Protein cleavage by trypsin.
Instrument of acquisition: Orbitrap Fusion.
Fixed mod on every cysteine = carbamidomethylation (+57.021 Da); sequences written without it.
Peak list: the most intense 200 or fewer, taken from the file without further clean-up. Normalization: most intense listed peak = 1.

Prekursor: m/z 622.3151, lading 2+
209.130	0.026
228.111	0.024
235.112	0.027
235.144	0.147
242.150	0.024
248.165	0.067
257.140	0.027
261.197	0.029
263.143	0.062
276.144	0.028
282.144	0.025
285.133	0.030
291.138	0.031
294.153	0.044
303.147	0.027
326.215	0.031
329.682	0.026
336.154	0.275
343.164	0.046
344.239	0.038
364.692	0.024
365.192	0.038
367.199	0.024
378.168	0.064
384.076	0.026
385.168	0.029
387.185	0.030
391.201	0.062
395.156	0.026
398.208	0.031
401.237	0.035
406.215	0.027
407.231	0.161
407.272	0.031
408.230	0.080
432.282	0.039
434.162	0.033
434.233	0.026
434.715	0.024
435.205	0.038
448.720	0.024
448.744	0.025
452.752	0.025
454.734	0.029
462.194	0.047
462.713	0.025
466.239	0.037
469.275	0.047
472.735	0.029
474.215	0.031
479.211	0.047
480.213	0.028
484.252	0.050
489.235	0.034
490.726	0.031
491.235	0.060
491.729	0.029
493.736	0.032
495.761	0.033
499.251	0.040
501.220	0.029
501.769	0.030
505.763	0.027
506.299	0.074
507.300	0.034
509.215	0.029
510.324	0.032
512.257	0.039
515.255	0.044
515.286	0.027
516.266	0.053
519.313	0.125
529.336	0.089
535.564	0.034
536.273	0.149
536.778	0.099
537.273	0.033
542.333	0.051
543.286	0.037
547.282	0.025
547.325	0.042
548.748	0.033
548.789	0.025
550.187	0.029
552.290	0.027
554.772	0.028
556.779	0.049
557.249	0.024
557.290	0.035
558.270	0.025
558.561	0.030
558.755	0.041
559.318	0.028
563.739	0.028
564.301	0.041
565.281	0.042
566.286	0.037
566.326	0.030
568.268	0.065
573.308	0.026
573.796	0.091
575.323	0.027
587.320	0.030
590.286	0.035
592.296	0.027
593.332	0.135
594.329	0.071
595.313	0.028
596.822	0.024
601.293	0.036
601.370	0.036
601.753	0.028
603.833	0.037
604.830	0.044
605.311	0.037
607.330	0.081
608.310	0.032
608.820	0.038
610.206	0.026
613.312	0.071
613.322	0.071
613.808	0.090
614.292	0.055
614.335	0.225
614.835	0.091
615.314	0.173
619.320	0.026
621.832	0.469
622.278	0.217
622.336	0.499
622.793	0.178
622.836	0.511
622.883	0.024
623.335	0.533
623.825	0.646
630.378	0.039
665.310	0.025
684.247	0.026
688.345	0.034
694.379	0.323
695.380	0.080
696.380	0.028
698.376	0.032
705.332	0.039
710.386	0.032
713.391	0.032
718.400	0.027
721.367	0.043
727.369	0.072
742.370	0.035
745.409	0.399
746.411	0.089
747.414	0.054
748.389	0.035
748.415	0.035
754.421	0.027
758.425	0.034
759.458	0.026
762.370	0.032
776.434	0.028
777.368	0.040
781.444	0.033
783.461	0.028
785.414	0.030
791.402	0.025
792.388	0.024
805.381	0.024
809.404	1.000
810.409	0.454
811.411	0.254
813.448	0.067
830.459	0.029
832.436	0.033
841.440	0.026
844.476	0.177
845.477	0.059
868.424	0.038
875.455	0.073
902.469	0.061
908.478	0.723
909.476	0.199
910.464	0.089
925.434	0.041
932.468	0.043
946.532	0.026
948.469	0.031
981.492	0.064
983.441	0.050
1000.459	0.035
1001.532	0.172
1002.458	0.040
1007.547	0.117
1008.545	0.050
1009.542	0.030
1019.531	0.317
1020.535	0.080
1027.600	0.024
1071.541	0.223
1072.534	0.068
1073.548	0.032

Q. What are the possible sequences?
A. TAYVDTSVLM[+15.9949]K (near certain)

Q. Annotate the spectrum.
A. 294.153 -> y2, 407.231 -> y3, 506.299 -> y4, 593.332 -> y5, 694.379 -> y6, 809.404 -> y7, 908.478 -> y8, 454.734 -> y8++, 1071.541 -> y9, 536.273 -> y9++, 336.154 -> b3, 529.336 -> y5-CH4SO, 575.323 -> y5-H2O, 630.378 -> y6-CH4SO, 745.409 -> y7-CH4SO, 791.402 -> y7-H2O, 792.388 -> y7-NH3, 844.476 -> y8-CH4SO, 932.468 -> b9-H2O, 613.312 -> parent-H2O++, 613.808 -> parent-NH3++, 378.168 -> internal YVD, 401.237 -> internal TSVL, 479.211 -> internal YVDT, 480.213 -> internal YVDT 13C, 507.300 -> y4 13C, 536.778 -> y9++ 13C, 695.380 -> y6 13C, 696.380 -> y6 13C2, 746.411 -> y7-CH4SO 13C, 747.414 -> y7-CH4SO 13C2, 748.415 -> y7-CH4SO 13C3, 810.409 -> y7 13C, 811.411 -> y7 13C2, 845.477 -> y8-CH4SO 13C, 909.476 -> y8 13C